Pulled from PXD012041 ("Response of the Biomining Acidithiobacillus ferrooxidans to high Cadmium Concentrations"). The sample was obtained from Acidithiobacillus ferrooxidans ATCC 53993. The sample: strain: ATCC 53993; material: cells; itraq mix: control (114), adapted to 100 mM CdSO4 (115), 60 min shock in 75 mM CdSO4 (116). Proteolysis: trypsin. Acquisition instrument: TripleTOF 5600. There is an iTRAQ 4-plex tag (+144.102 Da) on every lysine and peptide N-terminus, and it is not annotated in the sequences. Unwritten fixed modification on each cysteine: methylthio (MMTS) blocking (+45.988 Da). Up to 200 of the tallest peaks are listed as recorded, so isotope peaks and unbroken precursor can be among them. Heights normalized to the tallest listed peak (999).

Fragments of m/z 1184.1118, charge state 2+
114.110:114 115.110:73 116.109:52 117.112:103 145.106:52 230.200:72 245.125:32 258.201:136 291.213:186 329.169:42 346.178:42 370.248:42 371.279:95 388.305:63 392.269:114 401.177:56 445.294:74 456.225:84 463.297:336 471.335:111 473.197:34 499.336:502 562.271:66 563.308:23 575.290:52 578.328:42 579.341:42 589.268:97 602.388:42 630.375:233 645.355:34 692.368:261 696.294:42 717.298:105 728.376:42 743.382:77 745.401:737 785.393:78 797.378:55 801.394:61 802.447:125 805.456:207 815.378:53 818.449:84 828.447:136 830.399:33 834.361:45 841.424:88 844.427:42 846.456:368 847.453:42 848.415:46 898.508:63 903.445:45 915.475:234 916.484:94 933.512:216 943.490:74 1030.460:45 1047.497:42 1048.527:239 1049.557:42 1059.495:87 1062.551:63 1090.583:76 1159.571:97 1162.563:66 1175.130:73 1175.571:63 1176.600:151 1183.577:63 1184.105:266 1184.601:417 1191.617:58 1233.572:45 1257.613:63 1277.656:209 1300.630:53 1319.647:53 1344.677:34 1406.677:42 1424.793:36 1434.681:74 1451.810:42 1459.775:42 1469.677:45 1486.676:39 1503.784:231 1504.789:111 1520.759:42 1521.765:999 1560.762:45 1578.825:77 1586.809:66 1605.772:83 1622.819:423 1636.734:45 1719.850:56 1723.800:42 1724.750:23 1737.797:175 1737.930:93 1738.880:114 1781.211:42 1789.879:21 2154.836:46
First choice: ILQMDTPFTQDQINDATK [secure]
Molecular formula: C97[13C]6H167N25[15N]2O34S; Monoisotopic mass: 2366.2031 Da; Precursor mass error: +2.5 ppm; Bonds covered: 16 of 17; Protein: Branched-chain-amino-acid aminotransferase (ilvE, B7J566); Residues: 68-85; Observed mass: 2366.209 Da; Order not fixed by the main ion series: I1-L2
What each peak is: 114.110 reporter ion | 115.110 reporter ion | 116.109 reporter ion | 117.112 reporter ion | 230.200 a1 | 291.213 y1 | 346.178 int(TPF) | 371.279 b2 | 392.269 y2 | 445.294 y3-H2O | 463.297 y3 | 471.335 a3 | 473.197 int(TQDQ) | 499.336 b3 | 578.328 y4 | 630.375 b4 | 692.368 y5 | 728.376 b5-NH3 | 745.401 b5 | 805.456 y6 | 828.447 b6-H2O | 846.456 b6 | 847.453 b6 iso1 | 933.512 y7 | 943.490 b7 | 1048.527 y8 | 1090.583 b8 | 1159.571 y9-NH3 | 1176.600 y9 | 1184.105 parent(2+) | 1184.601 parent(2+) iso1 | 1191.617 b9 | 1277.656 y10 | 1406.677 y11-H2O | 1434.681 b11 | 1503.784 y12-H2O | 1504.789 y12-H2O iso1 | 1521.765 y12 | 1605.772 y13-NH3 | 1622.819 y13 | 1719.850 y14-H2O | 1789.879 b14